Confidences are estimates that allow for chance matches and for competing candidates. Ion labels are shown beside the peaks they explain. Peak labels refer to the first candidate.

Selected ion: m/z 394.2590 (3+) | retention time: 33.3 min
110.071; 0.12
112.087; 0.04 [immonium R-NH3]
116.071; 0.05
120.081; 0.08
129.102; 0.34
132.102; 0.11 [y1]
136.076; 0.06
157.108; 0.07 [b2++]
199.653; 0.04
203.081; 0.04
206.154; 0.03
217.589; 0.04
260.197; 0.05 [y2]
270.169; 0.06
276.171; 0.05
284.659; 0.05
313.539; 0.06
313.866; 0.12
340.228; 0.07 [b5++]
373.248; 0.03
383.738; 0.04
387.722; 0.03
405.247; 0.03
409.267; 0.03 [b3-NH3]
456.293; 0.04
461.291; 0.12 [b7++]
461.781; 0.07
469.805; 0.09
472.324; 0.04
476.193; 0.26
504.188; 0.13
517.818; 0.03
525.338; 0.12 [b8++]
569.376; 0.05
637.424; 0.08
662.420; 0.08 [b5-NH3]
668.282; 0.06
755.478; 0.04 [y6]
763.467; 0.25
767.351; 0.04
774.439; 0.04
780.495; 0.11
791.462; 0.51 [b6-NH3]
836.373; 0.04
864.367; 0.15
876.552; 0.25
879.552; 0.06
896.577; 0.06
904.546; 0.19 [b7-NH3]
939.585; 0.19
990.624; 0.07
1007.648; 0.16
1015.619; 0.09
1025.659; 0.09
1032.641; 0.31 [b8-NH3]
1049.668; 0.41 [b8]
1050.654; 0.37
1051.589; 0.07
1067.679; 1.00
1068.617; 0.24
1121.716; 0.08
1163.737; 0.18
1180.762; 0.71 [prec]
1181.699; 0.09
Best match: RRLPRELKI 99%
Molecular formula: C52H97N19O12
Calculated monoisotopic mass: 1179.7564 Da
Mass error: -1.0 ppm

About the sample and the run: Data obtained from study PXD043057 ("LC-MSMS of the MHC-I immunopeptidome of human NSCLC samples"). Organism(s): Homo sapiens. Peptides analyzed as is, no protease digest. Analysis was carried out on orbitrap.